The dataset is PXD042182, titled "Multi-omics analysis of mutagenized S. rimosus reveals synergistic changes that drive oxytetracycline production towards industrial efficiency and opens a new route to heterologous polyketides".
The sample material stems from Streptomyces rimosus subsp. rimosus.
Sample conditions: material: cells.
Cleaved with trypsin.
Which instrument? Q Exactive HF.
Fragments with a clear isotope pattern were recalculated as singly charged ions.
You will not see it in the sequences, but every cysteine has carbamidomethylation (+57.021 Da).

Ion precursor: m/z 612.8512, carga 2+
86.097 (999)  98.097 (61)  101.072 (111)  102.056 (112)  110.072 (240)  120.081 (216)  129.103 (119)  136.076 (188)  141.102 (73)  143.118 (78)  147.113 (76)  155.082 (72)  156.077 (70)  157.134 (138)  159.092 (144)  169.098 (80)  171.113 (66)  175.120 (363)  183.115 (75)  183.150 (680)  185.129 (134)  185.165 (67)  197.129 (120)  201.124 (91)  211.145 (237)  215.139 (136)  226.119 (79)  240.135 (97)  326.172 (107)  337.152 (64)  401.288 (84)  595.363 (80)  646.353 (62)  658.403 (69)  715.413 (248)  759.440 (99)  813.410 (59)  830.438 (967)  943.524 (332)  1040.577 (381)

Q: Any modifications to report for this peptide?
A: Modifications to report: none.

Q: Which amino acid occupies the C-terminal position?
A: Arginine (R).

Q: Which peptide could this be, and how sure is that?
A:
1) LAPLDGAADLLR: secure, 99%

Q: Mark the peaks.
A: 175.120 (y1), 401.288 (y3), 715.413 (y7), 830.438 (y8), 943.524 (y9), 1040.577 (y10), 185.129 (b2), 813.410 (y8-NH3), 157.134 (a2), 141.102 (internal AP-CO), 169.098 (internal AP), 183.150 (internal PL-CO), 211.145 (internal PL), 326.172 (internal PLD), 86.097 (imm. L/I)

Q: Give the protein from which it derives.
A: Phosphoglycolate phosphatase (gph1, A0ABY3YVZ8), residues 85 to 96.

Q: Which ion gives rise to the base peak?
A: The peak at m/z 86.097 is the ion imm. L/I, which here means the immonium ion of leucine or isoleucine.

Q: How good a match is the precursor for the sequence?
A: Error +0.4 ppm vs. calculated m/z 612.8510.

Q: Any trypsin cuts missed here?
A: No missed cleavages.